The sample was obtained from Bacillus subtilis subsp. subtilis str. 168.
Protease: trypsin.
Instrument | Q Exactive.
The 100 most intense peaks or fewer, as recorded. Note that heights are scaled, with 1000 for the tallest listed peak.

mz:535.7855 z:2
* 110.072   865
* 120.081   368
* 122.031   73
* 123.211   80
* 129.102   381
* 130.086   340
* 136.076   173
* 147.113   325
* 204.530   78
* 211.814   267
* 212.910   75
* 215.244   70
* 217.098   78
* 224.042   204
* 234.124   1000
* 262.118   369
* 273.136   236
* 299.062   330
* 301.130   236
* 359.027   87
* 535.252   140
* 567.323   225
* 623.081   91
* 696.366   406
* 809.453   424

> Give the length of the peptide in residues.
Length: 8 residues.

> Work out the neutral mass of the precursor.
In daltons, 1069.556, from (m/z − 1.00728) × 2.

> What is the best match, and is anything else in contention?
NFIETYRK
Match probability: 0.99
Next best: n/a

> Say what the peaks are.
234.124 -> a2 | 809.453 -> y6 | 696.366 -> y5 | 129.102 -> y1-H2O | 262.118 -> b2 | 120.081 -> F immonium | 130.086 -> y1-NH3 | 147.113 -> y1 | 567.323 -> y4 | 136.076 -> Y immonium